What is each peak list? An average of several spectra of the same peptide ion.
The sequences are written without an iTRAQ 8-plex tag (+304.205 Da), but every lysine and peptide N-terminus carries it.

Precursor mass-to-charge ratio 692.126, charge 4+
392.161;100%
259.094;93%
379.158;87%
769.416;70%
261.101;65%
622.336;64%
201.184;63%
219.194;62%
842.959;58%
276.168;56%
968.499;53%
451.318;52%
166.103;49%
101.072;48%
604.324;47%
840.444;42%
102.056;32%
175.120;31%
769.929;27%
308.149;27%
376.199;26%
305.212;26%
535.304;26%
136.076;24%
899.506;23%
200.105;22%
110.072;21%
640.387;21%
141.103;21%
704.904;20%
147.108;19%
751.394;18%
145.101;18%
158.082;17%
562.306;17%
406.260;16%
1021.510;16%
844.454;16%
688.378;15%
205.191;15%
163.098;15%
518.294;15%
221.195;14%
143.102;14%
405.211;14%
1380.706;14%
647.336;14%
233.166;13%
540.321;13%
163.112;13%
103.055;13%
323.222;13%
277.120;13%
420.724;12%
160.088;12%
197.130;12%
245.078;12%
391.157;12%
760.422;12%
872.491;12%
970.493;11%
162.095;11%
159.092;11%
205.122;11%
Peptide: TESFAQLFEESLKEIETR - 99%
Explained intensity: 40% | Backbone bonds with an ion: 15 of 17 | Organism: Escherichia coli
Ions assigned:
392.161;100% <n/a>
259.094;93% <n/a>
379.158;87% <n/a>
769.416;70% <b4>
261.101;65% <n/a>
622.336;64% <b3>
201.184;63% <n/a>
219.194;62% <n/a>
842.959;58% <y11++>
276.168;56% <y2>
968.499;53% <b6>
451.318;52% <n/a>
166.103;49% <n/a>
101.072;48% <imm(Q)>
604.324;47% <b3-H2O>
840.444;42% <b5>
102.056;32% <imm(E)>
175.120;31% <y1>
769.929;27% <n/a>
308.149;27% <n/a>
376.199;26% <n/a>
305.212;26% <cleaved tag>
535.304;26% <b2>
136.076;24% <n/a>
899.506;23% <y12++>
200.105;22% <n/a>
110.072;21% <n/a>
640.387;21% <y8++>
141.103;21% <n/a>
704.904;20% <y9++>
147.108;19% <n/a>
751.394;18% <b4-H2O>
145.101;18% <n/a>
158.082;17% <n/a>
562.306;17% <y11+++>
406.260;16% <b1>
1021.510;16% <n/a>
844.454;16% <n/a>
688.378;15% <n/a>
205.191;15% <n/a>
163.098;15% <n/a>
518.294;15% <y4>
221.195;14% <n/a>
143.102;14% <n/a>
405.211;14% <y3>
1380.706;14% <n/a>
647.336;14% <y5>
233.166;13% <n/a>
540.321;13% <y6++>
163.112;13% <n/a>
103.055;13% <n/a>
323.222;13% <n/a>
277.120;13% <n/a>
420.724;12% <n/a>
160.088;12% <n/a>
197.130;12% <n/a>
245.078;12% <n/a>
391.157;12% <n/a>
760.422;12% <y10-H2O++>
872.491;12% <n/a>
970.493;11% <n/a>
162.095;11% <n/a>
159.092;11% <n/a>
205.122;11% <n/a>

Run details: The material is from Escherichia coli. Fragmented by HCD.